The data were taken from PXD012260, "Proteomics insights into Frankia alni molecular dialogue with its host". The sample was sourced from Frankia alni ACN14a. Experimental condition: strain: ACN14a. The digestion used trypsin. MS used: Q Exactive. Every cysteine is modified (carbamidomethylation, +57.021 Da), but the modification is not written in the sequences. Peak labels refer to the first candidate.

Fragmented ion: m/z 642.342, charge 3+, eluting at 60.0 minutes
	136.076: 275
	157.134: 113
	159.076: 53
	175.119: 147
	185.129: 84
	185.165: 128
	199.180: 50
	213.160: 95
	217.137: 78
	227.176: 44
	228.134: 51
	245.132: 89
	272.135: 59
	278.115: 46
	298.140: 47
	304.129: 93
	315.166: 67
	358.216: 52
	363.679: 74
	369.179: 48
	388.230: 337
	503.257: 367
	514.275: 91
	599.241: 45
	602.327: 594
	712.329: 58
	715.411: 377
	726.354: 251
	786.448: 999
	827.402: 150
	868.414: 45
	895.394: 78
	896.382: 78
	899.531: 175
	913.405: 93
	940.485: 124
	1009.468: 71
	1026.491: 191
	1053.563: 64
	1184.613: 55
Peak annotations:
175.119 y1 +R
388.230 y3 +VN
503.257 y4 +D
602.327 y5 +V
715.411 y6 +I
786.448 y7 +A
899.531 y8 +I
159.076 b2 +AS
599.241 b5 +YYN
712.329 b6 +L
913.405 b8 +SN
1026.491 b9 +L
272.135 y2-NH3
304.129 b3-H2O
895.394 b8-H2O
896.382 b8-NH3
1009.468 b9-NH3
157.134 int IA-CO
185.129 int IA
185.165 int IV-CO
199.180 int LI-CO
213.160 int IV
227.176 int LI
228.134 int NL
278.115 int YN
315.166 int NLS
136.076 imm. Y
Possible peptides:
  ASYYNLSNLIAIVDVNR	99%
Modified residues: none
Molecular formula: C86H137N23O27
Monoisotopic mass: 1924.0054 Da
Intensity explained: 80%
Protein match: Transketolase (TK) (tktB, Q0RP63)
Protein positions: 130-146
Protein's organism: Frankia alni